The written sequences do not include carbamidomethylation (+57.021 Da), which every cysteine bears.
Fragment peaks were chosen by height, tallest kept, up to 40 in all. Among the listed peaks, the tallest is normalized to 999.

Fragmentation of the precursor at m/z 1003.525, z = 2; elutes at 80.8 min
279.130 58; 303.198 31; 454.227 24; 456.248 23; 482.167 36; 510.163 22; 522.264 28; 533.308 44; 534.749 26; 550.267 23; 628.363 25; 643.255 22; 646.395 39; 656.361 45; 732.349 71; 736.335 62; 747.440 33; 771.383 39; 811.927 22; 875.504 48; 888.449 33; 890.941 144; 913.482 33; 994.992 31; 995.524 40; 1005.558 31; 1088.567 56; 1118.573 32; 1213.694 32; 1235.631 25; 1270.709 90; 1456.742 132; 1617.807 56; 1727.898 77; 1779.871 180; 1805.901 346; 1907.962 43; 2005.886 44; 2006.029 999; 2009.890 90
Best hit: LLYCGEGPIQQTLMVVGK, probability 99%
Mods: only the fixed ones | Molecular formula: C89H148N22O26S2 | Calculated mass: 2005.0377 Da | Intensity explained: 50% | Cleavages seen: 9 of 17 | Neutral mass: 2005.035 Da | Order not shown by the fragments: Y3-C4, G5-E6, P8-Q10, M14-V15, V16-K18
Annotation:
m/z 303.198: y3
m/z 510.163: internal YCGE
m/z 533.308: y5
m/z 550.267: b4
m/z 646.395: y6
m/z 736.335: b6
m/z 747.440: y7
m/z 875.504: y8
m/z 1213.694: y11
m/z 1270.709: y12
m/z 1779.871: y16
m/z 2006.029: precursor

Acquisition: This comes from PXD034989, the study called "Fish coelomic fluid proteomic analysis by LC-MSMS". Proteolysis: trypsin. Instrument | timsTOF Pro.